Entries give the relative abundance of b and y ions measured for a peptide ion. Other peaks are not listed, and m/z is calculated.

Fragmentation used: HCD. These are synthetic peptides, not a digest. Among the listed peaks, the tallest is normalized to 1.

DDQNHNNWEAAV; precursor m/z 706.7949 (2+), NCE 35
<peaks>
(118.09 0.75) <y_1>
(189.12 1.00) <y_2>
(231.06 0.31) <b_2>
(260.16 0.09) <y_3>
(419.66 0.09) <b_7^2>
(473.16 0.11) <b_4>
(512.70 0.31) <b_8^2>
(577.22 0.13) <b_9^2>
(610.22 0.31) <b_5>
(724.26 0.40) <b_6>
(838.31 0.96) <b_7>
(1024.39 0.76) <b_8>
(1153.43 0.29) <b_9>
</peaks>

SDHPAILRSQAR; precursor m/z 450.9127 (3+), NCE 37
<peaks>
(175.12 0.10) <y_1>
(203.07 0.01) <b_2>
(246.16 0.02) <y_2>
(309.18 0.01) <y_5^2>
(340.13 0.07) <b_3>
(365.72 0.02) <y_6^2>
(374.21 0.01) <y_3>
(422.26 0.03) <y_7^2>
(457.78 0.09) <y_8^2>
(461.25 0.09) <y_4>
(506.31 1.00) <y_9^2>
(508.22 0.01) <b_5>
(574.84 0.05) <y_10^2>
(617.35 0.01) <y_5>
(621.30 0.01) <b_6>
(632.35 0.01) <y_11^2>
(730.43 0.01) <y_6>
(914.55 0.01) <y_8>
(1011.61 0.01) <y_9>
</peaks>

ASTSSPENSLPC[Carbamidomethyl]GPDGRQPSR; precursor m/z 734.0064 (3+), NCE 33
<peaks>
(159.08 0.04) <b_2>
(175.12 0.02) <y_1>
(260.12 0.01) <b_3>
(347.16 0.01) <b_4>
(350.70 0.05) <y_6^2>
(359.20 0.02) <y_3>
(434.19 0.01) <b_5>
(456.74 0.01) <y_8^2>
(485.25 0.02) <y_9^2>
(487.26 0.01) <y_4>
(565.26 0.02) <y_10^2>
(613.79 0.34) <y_11^2>
(670.33 0.08) <y_12^2>
(700.38 0.13) <y_6>
(713.85 0.12) <y_13^2>
(770.87 0.21) <y_14^2>
(835.39 0.11) <y_15^2>
(883.92 1.00) <y_16^2>
(927.43 0.24) <y_17^2>
(970.95 0.21) <y_18^2>
(1021.47 0.07) <y_19^2>
(1064.99 0.01) <y_20^2>
(1226.57 0.01) <y_11>
</peaks>

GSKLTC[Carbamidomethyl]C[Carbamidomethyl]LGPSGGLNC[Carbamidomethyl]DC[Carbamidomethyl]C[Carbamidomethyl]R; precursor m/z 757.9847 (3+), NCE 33
<peaks>
(386.24 0.21) <b_4>
(460.72 0.20) <b_8^2>
(495.18 0.74) <y_3>
(610.21 0.37) <y_4>
(648.25 0.24) <y_11^2>
(770.24 0.68) <y_5>
(884.28 1.00) <y_6>
(977.45 0.21) <b_9>
(997.36 0.22) <y_7>
(1054.39 0.31) <y_8>
(1111.41 0.77) <y_9>
(1198.44 0.56) <y_10>
(1295.49 0.31) <y_11>
(1352.51 0.24) <y_12>
</peaks>

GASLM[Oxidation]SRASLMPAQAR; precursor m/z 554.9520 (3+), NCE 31
<peaks>
(129.07 0.12) <b_2>
(175.12 0.15) <y_1>
(216.10 0.07) <b_3>
(246.16 0.02) <y_2>
(271.66 0.24) <y_5^2>
(337.18 0.03) <y_6^2>
(374.21 0.06) <y_3>
(439.21 0.03) <b_9^2>
(445.25 0.09) <y_4>
(472.75 0.03) <y_9^2>
(495.76 0.02) <b_10^2>
(542.30 1.00) <y_5>
(594.32 0.12) <y_11^2>
(645.32 0.07) <b_13^2>
(667.84 0.20) <y_12^2>
(673.35 0.13) <y_6>
(709.35 0.03) <b_14^2>
(719.35 0.08) <b_7>
(724.38 0.09) <y_13^2>
(767.90 0.21) <y_14^2>
(786.43 0.04) <y_7>
(790.39 0.04) <b_8>
(877.42 0.06) <b_9>
(990.50 0.15) <b_10>
(1121.54 0.04) <b_11>
</peaks>

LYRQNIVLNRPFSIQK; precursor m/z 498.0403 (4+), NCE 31
<peaks>
(147.11 0.33) <y_1>
(217.13 0.02) <b_3^2>
(275.17 0.09) <y_2>
(277.15 0.02) <b_2>
(281.16 0.01) <b_4^2>
(338.18 0.12) <b_5^2>
(368.22 0.01) <y_9^3>
(388.26 0.01) <y_3>
(394.72 0.05) <b_6^2>
(433.26 0.04) <b_3>
(438.26 0.02) <y_7^2>
(475.29 0.04) <y_4>
(495.28 0.19) <y_8^2>
(551.82 0.83) <y_9^2>
(561.31 0.07) <b_4>
(571.67 0.16) <y_14^3>
(572.33 0.06) <b_14^3>
(601.36 0.79) <y_10^2>
(622.36 0.02) <y_5>
(626.02 0.36) <y_15^3>
(657.90 0.03) <y_11^2>
(675.36 1.00) <b_5>
(714.92 0.01) <y_12^2>
(719.41 0.05) <y_6>
(788.44 0.18) <b_6>
(801.45 0.10) <b_13^2>
(887.51 0.02) <b_7>
(989.55 0.04) <y_8>
(1102.64 0.01) <y_9>
</peaks>

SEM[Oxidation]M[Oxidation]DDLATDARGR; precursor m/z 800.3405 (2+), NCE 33
<peaks>
(175.12 0.04) <y_1>
(217.08 0.15) <b_2>
(232.14 0.12) <y_2>
(364.12 0.06) <b_3>
(430.24 1.00) <y_8^2>
(459.28 0.88) <y_4>
(487.75 0.96) <y_9^2>
(545.27 0.05) <y_10^2>
(574.31 0.04) <y_5>
(675.35 0.04) <y_6>
(692.30 0.11) <y_12^2>
(741.21 0.05) <b_6>
(859.47 0.25) <y_8>
(974.50 0.11) <y_9>
</peaks>

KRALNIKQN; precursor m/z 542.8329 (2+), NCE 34
<peaks>
(133.06 0.47) <y_1>
(261.12 0.28) <y_2>
(285.20 0.07) <b_2>
(348.73 0.05) <b_6^2>
(389.21 0.16) <y_3>
(412.78 0.42) <b_7^2>
(469.32 0.07) <b_4>
(476.81 1.00) <b_8^2>
(583.37 0.16) <b_5>
(696.45 0.38) <b_6>
(824.55 0.81) <b_7>
</peaks>

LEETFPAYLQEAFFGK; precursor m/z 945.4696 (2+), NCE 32
<peaks>
(147.11 0.03) <y_1>
(204.13 0.11) <y_2>
(243.13 0.57) <b_2>
(351.20 0.15) <y_3>
(372.18 0.19) <b_3>
(473.22 0.17) <b_4>
(498.27 0.12) <y_4>
(569.31 0.14) <y_5>
(620.29 0.04) <b_5>
(635.83 0.13) <y_11^2>
(698.35 0.13) <y_6>
(709.36 0.03) <y_12^2>
(826.41 0.12) <y_7>
(939.49 0.17) <y_8>
(1102.56 0.16) <y_9>
(1173.59 0.11) <y_10>
(1270.65 1.00) <y_11>
(1417.72 0.13) <y_12>
(1518.76 0.05) <y_13>
(1647.81 0.03) <y_14>
</peaks>

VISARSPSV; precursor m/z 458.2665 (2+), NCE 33
<peaks>
(118.09 0.01) <y_1>
(205.12 0.01) <y_2>
(213.16 0.07) <b_2>
(273.16 0.01) <y_5^2>
(300.19 0.01) <b_3>
(302.17 0.04) <y_3>
(352.19 0.01) <y_7^2>
(389.20 0.02) <y_4>
(399.73 0.01) <b_8^2>
(408.73 0.01) <y_8^2>
(527.33 0.01) <b_5>
(545.30 0.02) <y_5>
(614.36 0.01) <b_6>
(616.34 0.05) <y_6>
(703.37 1.00) <y_7>
(798.45 0.02) <b_8>
(816.46 0.10) <y_8>
</peaks>

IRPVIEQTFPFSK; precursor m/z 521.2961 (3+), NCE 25
<peaks>
(147.11 0.03) <y_1>
(233.66 0.02) <b_4^2>
(234.14 0.10) <y_2>
(239.64 0.05) <y_4^2>
(270.19 0.13) <b_2>
(290.20 0.10) <b_5^2>
(313.17 0.06) <y_5^2>
(354.72 0.43) <b_6^2>
(363.69 0.03) <y_6^2>
(367.25 0.01) <b_3>
(381.21 0.05) <y_3>
(418.75 0.18) <b_7^2>
(427.72 0.06) <y_7^2>
(466.31 0.78) <b_4>
(469.28 0.22) <b_8^2>
(478.27 1.00) <y_4>
(492.25 0.02) <y_8^2>
(542.81 0.01) <b_9^2>
(548.79 0.01) <y_9^2>
(579.40 0.85) <b_5>
(591.34 0.01) <b_10^2>
(625.33 0.44) <y_5>
(646.85 0.03) <y_11^2>
(664.87 0.01) <b_11^2>
(708.39 0.02) <b_12^2>
(708.44 0.47) <b_6>
(724.90 0.01) <y_12^2>
(726.38 0.57) <y_6>
(836.50 0.13) <b_7>
(854.44 0.23) <y_7>
(937.55 0.08) <b_8>
(983.48 0.09) <y_8>
(1084.61 0.02) <b_9>
(1096.57 0.01) <y_9>
</peaks>

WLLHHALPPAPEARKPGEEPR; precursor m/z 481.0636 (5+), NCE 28
<peaks>
(175.12 0.01) <y_1>
(272.17 0.25) <y_2>
(300.17 0.03) <b_2>
(323.52 0.01) <b_8^3>
(342.67 0.01) <y_6^2>
(344.19 0.02) <b_5^2>
(347.19 0.12) <y_9^3>
(379.71 0.06) <b_6^2>
(401.21 0.01) <y_3>
(413.25 0.01) <b_3>
(422.56 0.33) <y_11^3>
(436.25 0.12) <b_7^2>
(446.24 0.01) <y_12^3>
(478.59 0.14) <y_13^3>
(478.59 0.14) <b_13^3>
(484.77 0.08) <y_8^2>
(484.78 0.08) <b_8^2>
(510.94 1.00) <y_14^3>
(520.29 0.08) <y_9^2>
(533.30 0.02) <b_9^2>
(548.63 0.01) <y_15^3>
(550.31 0.01) <b_4>
(568.82 0.02) <b_10^2>
(573.33 0.02) <b_15^3>
(584.81 0.05) <y_10^2>
(587.28 0.01) <y_5>
(618.00 0.03) <y_17^3>
(633.33 0.48) <y_11^2>
(668.85 0.07) <y_12^2>
(684.33 0.01) <y_6>
(687.37 0.01) <b_5>
(717.38 0.20) <y_13^2>
(717.39 0.20) <b_13^2>
(758.41 0.03) <b_6>
(765.90 0.04) <y_14^2>
(812.43 0.01) <y_7>
(822.45 0.01) <y_15^2>
(871.49 0.04) <b_7>
</peaks>

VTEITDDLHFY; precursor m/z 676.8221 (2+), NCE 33
<peaks>
(182.08 0.03) <y_1>
(201.12 0.50) <b_2>
(329.15 0.12) <y_2>
(330.17 0.29) <b_3>
(443.25 0.05) <b_4>
(455.70 0.05) <y_7^2>
(466.21 0.72) <y_3>
(512.24 0.02) <y_8^2>
(544.30 0.01) <b_5>
(579.29 0.23) <y_4>
(586.29 0.01) <b_10^2>
(659.32 0.03) <b_6>
(694.32 0.21) <y_5>
(809.35 0.30) <y_6>
(910.39 1.00) <y_7>
(1023.48 0.50) <y_8>
(1024.49 0.21) <b_9>
(1152.52 0.41) <y_9>
(1253.57 0.18) <y_10>
</peaks>